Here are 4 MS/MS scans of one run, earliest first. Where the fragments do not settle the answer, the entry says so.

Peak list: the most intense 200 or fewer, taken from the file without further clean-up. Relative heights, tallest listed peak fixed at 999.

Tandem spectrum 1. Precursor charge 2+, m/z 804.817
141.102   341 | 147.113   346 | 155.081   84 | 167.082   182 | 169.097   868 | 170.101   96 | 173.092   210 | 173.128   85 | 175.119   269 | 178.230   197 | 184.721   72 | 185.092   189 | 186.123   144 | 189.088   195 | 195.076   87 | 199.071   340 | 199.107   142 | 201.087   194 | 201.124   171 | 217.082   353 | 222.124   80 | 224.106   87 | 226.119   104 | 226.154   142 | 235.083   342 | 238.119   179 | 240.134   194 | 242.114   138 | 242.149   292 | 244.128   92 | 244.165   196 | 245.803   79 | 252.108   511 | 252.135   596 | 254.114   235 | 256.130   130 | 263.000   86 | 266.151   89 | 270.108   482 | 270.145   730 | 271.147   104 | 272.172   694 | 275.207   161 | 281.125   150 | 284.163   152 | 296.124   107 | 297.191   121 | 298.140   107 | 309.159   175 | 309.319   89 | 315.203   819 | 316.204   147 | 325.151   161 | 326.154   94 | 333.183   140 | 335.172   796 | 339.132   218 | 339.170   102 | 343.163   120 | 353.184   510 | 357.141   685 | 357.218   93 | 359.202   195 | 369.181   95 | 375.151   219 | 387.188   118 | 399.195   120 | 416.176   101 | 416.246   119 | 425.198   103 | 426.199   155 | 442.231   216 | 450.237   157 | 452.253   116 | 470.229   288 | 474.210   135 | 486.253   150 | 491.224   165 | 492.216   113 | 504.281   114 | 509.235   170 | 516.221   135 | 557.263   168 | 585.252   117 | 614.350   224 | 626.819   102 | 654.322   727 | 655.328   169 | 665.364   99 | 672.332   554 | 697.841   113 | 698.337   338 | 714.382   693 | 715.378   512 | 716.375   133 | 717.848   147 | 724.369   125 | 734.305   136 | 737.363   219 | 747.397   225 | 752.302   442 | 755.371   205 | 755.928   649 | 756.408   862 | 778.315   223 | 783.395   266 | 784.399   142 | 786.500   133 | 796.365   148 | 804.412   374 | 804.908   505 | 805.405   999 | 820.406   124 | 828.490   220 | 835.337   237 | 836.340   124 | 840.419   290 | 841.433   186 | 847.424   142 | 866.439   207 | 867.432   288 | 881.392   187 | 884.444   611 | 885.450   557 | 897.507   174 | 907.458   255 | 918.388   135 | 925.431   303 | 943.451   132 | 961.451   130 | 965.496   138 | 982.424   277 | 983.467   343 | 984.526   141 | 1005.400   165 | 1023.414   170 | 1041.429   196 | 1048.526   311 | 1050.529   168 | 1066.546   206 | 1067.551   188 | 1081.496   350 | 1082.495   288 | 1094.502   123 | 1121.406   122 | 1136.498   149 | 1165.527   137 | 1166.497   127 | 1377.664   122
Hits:
1. DTASLS[Phospho]TTPSES[Phospho]PR - unlikely, 30%
2. DTASLS[Phospho]TTPS[Phospho]ESPR - unlikely, 20%
3. DTASLS[Phospho]TT[Phospho]PSESPR - unlikely, 15%
4. DTAS[Phospho]LSTTPSES[Phospho]PR - unlikely, 10%
5. something else - unlikely, 25%
Observed mass: 1607.619 Da
Ion assignments for the leading candidate: 175.119: y1; 189.088: a2; 199.071: b2-H2O; 217.082: b2; 270.108: b3-H2O; 272.172: y2; 357.141: b4-H2O; 375.151: b4; 387.188: int(TTPS); 470.229: b5-H2O; 654.322: y6-H3PO4; 655.328: y6-H3PO4 iso1; 752.302: y6; 755.371: y7-H3PO4; 835.337: y7-H2O; 836.340: y7-H2O iso1; 1136.498: y10-H3PO4

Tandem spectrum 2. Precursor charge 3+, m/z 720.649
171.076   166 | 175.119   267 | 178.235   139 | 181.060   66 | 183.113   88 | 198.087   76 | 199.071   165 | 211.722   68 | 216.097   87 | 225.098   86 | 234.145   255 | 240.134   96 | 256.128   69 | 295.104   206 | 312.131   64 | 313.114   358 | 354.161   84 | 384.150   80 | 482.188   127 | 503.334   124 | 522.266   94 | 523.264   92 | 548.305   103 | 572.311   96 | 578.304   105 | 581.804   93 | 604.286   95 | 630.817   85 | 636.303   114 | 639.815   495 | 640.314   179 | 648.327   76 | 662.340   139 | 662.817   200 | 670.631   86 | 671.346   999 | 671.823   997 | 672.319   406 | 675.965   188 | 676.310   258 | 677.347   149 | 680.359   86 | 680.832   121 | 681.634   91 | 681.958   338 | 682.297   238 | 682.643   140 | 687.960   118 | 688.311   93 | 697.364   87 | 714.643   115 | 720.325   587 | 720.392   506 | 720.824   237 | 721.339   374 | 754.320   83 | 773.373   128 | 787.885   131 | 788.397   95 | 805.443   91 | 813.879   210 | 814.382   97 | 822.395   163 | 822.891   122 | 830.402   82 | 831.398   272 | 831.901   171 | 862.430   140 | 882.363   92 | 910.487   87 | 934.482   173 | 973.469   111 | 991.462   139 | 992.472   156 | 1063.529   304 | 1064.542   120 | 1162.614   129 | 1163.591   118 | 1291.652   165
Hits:
1. QSNASS[Phospho]DVEVEEKETNVSK - probable, 90%
2. QSNAS[Phospho]SDVEVEEKETNVSK - unlikely, 10%
Chemical formula: C83H139N24O41P
Monoisotopic mass: 2158.9267 Da
Explained intensity: 22%
Protein: PC4 and SFRS1-interacting protein (Psip1, Q99JF8)
Residues: 101-119
Species: Mus musculus
Observed mass: 2158.925 Da
Stretches of unproven order: Q1-S2, N3-V8, T15-V17, S18-K19
Ion assignments for the leading candidate: 198.087: b2-H2O; 199.071: b2-NH3; 216.097: b2; 234.145: y2; 312.131: b3-H2O; 313.114: b3-NH3; 384.150: b4-NH3; 548.305: y5; 581.804: y10++; 677.347: y6; 714.643: precursor-H2O+++; 787.885: y14-H3PO4++; 805.443: y7; 831.398: y15-H3PO4++; 831.901: y15-H3PO4++ iso1; 934.482: y8; 1063.529: y9; 1064.542: y9 iso1; 1162.614: y10; 1291.652: y11

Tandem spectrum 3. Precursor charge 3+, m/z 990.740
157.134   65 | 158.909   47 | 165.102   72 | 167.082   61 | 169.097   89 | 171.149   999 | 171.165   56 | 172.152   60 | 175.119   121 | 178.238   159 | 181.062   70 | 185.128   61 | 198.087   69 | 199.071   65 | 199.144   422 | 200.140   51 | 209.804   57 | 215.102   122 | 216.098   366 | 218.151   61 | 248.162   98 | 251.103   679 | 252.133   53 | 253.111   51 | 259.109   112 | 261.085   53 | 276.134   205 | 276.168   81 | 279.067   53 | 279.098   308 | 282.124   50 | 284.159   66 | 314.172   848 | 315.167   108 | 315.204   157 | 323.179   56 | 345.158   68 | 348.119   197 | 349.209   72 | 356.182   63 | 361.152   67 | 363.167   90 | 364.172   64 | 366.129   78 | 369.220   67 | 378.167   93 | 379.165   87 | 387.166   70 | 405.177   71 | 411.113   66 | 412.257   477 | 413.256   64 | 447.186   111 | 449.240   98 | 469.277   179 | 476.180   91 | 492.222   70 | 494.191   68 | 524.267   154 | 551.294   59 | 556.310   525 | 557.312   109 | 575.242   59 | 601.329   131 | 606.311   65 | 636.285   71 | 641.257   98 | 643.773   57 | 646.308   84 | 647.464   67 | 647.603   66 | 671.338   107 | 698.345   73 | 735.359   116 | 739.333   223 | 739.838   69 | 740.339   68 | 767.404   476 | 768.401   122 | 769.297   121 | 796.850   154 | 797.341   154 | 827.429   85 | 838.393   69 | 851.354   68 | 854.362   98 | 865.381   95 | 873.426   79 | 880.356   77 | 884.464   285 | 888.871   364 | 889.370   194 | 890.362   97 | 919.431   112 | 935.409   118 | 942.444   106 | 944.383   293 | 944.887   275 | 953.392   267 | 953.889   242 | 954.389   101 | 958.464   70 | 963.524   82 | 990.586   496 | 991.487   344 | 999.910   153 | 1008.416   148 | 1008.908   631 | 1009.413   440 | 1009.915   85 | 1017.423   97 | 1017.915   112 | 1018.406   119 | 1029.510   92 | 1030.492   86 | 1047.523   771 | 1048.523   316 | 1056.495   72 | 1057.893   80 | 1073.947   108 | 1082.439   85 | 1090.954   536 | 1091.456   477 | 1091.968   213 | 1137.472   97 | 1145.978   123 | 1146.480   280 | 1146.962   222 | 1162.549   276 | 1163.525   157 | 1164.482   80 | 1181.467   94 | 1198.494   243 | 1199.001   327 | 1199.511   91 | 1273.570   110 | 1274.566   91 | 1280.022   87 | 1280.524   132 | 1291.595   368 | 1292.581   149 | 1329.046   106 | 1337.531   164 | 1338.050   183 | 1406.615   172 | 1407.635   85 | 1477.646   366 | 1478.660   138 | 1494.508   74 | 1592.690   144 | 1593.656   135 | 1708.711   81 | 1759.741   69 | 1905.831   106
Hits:
1. VVDYSQFQES[Phospho]DDADEDYGRDSGPPAK - confident, 99%
Chemical formula: C122H177N32O53P
Monoisotopic mass: 2969.1876 Da
Explained intensity: 58%
Protein: Nuclear ubiquitous casein and cyclin-dependent kinase substrate 1 (Nucks1, Q80XU3)
Residues: 10-35
Species: Mus musculus
Observed mass: 2969.198 Da
Stretches of unproven order: Y4-S10, A25-K26
Ion assignments: 169.097: int(PA); 171.149: a2; 172.152: a2 iso1; 198.087: int(SQ-H2O); 199.144: b2; 200.140: y2-H2O; 215.102: int(VD); 216.098: int(SQ); 218.151: y2; 251.103: int(YS); 252.133: int(GPP); 276.134: int(QF); 279.098: int(DY); 314.172: b3; 315.204: y3; 345.158: int(SQF-H2O); 348.119: int(DYS-H2O); 361.152: int(YSQ-H2O); 363.167: int(SQF); 366.129: int(DYS); 378.167: int(VDY); 379.165: int(YSQ); 387.166: int(FQE-H2O); 405.177: int(FQE); 412.257: y4; 413.256: y4 iso1; 469.277: y5; 492.222: int(DYGR); 494.191: int(DYSQ); 524.267: y10++; 556.310: y6; 557.312: y6 iso1; 646.308: y12++; 671.338: y7; 739.333: y14++; 739.838: y14++ iso1; 740.339: y14++ iso2; 796.850: y15++; 827.429: y8; 854.362: y16++; 884.464: y9; 888.871: y17-H3PO4++; 889.370: y17-H3PO4++ iso1; 953.392: y18-H3PO4++; 953.889: y18-H3PO4++ iso1; 954.389: y18-H3PO4++ iso2; 1017.423: y19-H3PO4++; 1029.510: y10-H2O; 1030.492: y10-NH3; 1047.523: y10; 1048.523: y10 iso1; 1057.893: y19-NH3++; 1090.954: y20-H3PO4++; 1091.456: y20-H3PO4++ iso1; 1162.549: y11; 1198.494: y22-H3PO4++; 1199.001: y22-H3PO4++ iso1; 1199.511: y22-H3PO4++ iso2; 1273.570: y12-H2O; 1274.566: y12-H2O iso1; 1280.022: y23-H3PO4++; 1280.524: y23-H3PO4++ iso1; 1291.595: y12; 1337.531: y24-H3PO4++; 1406.615: y13; 1477.646: y14; 1478.660: y14 iso1; 1592.690: y15

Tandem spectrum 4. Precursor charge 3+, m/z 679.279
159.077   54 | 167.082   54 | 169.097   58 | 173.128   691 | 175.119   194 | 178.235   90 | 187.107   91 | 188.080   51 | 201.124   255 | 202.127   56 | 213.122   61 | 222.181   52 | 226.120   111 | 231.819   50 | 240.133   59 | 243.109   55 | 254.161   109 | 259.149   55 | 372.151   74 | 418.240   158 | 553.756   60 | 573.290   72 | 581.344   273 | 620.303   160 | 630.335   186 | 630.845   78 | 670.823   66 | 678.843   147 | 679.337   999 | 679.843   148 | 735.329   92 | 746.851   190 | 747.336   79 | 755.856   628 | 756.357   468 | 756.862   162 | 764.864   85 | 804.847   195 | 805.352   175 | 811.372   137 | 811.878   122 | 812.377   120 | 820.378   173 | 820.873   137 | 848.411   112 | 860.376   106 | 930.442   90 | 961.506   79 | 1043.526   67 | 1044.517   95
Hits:
1. SLEPRPWS[Phospho]S[Phospho]TDSDGSVR - possible, 50%
2. SLEPRPWS[Phospho]ST[Phospho]DSDGSVR - unlikely, 20%
3. SLEPRPWSS[Phospho]T[Phospho]DSDGSVR - unlikely, 15%
4. something else - unlikely, 15%
Protein: R3H domain-containing protein 2 (R3hdm2, Q80TM6)
Residues: 354-370
Species: Mus musculus
Observed mass: 2034.815 Da
Ion assignments for the leading candidate: 173.128: a2; 175.119: y1; 201.124: b2; 202.127: b2 iso1; 418.240: y4; 620.303: y6; 735.329: y7; 804.847: y14-H3PO4++; 805.352: y14-H3PO4++ iso1

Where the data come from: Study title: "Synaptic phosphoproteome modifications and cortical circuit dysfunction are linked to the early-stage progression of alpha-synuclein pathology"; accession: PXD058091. The origin of the sample is Mus musculus. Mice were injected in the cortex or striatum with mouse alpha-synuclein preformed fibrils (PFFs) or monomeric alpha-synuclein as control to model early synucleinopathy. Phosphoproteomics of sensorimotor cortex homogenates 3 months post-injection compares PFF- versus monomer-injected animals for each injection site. Sample conditions: strain: C57; material: sensorimotor cortex homogenate; treatment: monomeric alpha-synuclein (control); time: 3 months post-injection; extract: phosphopeptide enrichment (PolyMAC). The enzyme used for digestion was trypsin. Instrument: Orbitrap Fusion Lumos; fragmentation: HCD.